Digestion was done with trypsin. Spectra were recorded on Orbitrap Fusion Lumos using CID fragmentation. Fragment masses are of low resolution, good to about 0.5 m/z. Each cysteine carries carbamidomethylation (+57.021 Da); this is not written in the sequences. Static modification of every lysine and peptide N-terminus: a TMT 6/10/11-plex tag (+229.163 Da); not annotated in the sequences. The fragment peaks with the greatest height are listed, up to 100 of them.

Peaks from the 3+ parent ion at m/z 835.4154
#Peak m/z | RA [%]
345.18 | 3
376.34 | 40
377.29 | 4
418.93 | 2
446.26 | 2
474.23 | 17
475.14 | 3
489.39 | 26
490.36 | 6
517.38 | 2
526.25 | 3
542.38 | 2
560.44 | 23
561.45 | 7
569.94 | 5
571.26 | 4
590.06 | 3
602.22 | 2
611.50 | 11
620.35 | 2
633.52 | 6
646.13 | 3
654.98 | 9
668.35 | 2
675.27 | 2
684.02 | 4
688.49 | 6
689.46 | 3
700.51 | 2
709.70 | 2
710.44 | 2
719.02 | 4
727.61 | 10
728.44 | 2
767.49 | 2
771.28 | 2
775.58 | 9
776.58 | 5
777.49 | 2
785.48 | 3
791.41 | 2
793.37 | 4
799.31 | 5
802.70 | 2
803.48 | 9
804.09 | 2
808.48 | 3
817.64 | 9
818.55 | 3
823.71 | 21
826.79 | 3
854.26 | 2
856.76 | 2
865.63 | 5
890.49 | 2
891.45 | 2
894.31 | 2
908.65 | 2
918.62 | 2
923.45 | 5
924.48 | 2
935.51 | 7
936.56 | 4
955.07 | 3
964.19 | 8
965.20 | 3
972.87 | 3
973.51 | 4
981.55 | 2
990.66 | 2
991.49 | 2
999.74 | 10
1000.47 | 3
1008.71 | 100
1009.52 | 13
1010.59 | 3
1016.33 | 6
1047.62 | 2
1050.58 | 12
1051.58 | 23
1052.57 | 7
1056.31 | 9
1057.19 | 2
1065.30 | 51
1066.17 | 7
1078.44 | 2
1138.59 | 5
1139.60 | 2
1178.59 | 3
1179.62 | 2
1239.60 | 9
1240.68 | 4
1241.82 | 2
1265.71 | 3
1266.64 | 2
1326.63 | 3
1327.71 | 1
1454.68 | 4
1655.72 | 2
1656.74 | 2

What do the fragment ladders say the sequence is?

Precursor m/z 835.4154 at 3+ works out to 2503.224 Da neutral mass.

y series, reading in from the C-terminus, initial value water plus a proton (19.018):
y1 376.34: +357.32 = K(+229.16)
y2 489.39: +113.05 = L/I
y3 560.44: +71.05 = A
y4 688.49: +128.05 = Q
y5 775.58: +87.09 = S
y6 935.51: +159.93 = C(+57.02)
y7 1050.58: +115.07 = D
y8 1178.59: +128.01 = Q
y9 1265.71: +87.12 = S
Delta (MH+ - last y): 1238.52 = an open gap

b series, read from the N-terminus, starting from a proton (1.007):
b1 345.18: +344.17 = D with the terminal +229.16
b2 474.23: +129.05 = E
b3 571.26: +97.03 = P
b4 668.35: +97.09 = P
b? 923.45: +255.10 = a gap that may be R + V (this step gives no order)
b? 1051.58: +128.13 = Q
b? 1138.59: +87.01 = S
b? 1239.60: +101.01 = T
b? 1326.63: +87.03 = S
b? 1454.68: +128.05 = Q

Result: DEPP[255.10 Da]QSTSQDCSQALK, incomplete where a mass is shown. Mass does not tell L from I, so L stands for either.

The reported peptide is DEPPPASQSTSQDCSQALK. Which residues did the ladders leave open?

255.10 = PAS (calculated 255.122)
The peptide's calculated mass is 2503.227 Da.

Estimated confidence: secure, 99%
Explained peaks:
345.18  b1
376.34  y1
377.29  y1 iso1
474.23  b2
475.14  b2 iso1
489.39  y2
490.36  y2 iso1
560.44  y3
561.45  y3 iso1
569.94  b9(2+)
571.26  b3
611.50  b10-H2O(2+)
633.52  y9(2+)
654.98  b11-H2O(2+)
668.35  b4
684.02  y10(2+)
688.49  y4
689.46  y4 iso1
727.61  y11(2+)
775.58  y5
776.58  y5 iso1
785.48  b13(2+)
791.41  y12(2+)
808.48  a6
923.45  b7
924.48  b7 iso1
935.51  y6
936.56  y6 iso1
999.74  b17-H2O(2+)
1008.71  b17(2+)
1050.58  y7
1051.58  b8
1052.57  b8 iso1
1056.31  b18-H2O(2+)
1065.30  b18(2+)
1138.59  b9
1139.60  b9 iso1
1178.59  y8
1179.62  y8 iso1
1239.60  b10
1240.68  b10 iso1
1265.71  y9
1266.64  y9 iso1
1326.63  b11
1327.71  b11 iso1
1454.68  b12